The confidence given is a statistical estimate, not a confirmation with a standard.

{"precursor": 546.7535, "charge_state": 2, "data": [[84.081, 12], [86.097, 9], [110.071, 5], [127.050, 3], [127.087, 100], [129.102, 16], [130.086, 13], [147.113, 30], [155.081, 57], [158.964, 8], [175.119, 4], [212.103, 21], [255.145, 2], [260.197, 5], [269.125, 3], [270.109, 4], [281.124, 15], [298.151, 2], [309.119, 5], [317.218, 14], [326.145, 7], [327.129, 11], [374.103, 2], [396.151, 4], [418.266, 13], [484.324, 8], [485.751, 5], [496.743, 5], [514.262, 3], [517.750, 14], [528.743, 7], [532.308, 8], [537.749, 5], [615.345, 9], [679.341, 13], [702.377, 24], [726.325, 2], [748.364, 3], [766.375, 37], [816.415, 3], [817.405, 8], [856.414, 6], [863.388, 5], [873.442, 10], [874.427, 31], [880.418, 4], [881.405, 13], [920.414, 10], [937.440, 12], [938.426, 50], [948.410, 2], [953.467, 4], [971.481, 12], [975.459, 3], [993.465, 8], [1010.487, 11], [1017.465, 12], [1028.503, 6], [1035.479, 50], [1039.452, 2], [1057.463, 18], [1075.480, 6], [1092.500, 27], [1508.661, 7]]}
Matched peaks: 147.113 = y1 | 260.197 = y2 | 317.218 = y3 | 418.266 = y4 | 532.308 = y5 | 679.341 = y6 | 766.375 = y7 | 881.405 = y8 | 938.426 = y9 | 1035.479 = y10 | 155.081 = b2 | 212.103 = b3 | 327.129 = b4 | 129.102 = y1-H2O | 130.086 = y1-NH3 | 615.345 = y6-CH4SO | 702.377 = y7-CH4SO | 748.364 = y7-H2O | 817.405 = y8-CH4SO | 863.388 = y8-H2O | 874.427 = y9-CH4SO | 920.414 = y9-H2O | 971.481 = y10-CH4SO | 1017.465 = y10-H2O | 309.119 = b4-H2O | 396.151 = b5-H2O | 127.087 = a2 | 537.749 = precursor-H2O^2 | 1092.500 = precursor | 270.109 = internal-PGN(+0.98) | 84.081 = K-NH3 immonium | 86.097 = L/I immonium
Possible identities:
1. GPGN(+0.98)SM(+15.99)NTGLK | 99%
Modifications: deamidation on N4 and oxidation on M6
Elemental formula: C43H73N13O18S
Monoisotopic mass: 1091.4917 Da
Intensity explained: 76%
Bond coverage: 10 of 10
Neutral mass: 1091.492 Da

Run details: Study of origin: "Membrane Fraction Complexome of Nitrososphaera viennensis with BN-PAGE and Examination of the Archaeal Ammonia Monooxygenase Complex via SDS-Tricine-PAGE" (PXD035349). Organism of origin: Nitrososphaera viennensis EN76. Conditions of this sample: strain: EN76; material: membrane fraction; medium: freshwater medium with ammonium chloride and pyruvate; setting: continuous bioreactor culture; extract: n-dodecyl-beta-D-maltoside solubilised membrane proteins, gel bands. Cleavage enzyme: trypsin. The mass spectrometer was Q Exactive HF. Fragment peaks have been charge-reduced to 1+ wherever their charge could be determined.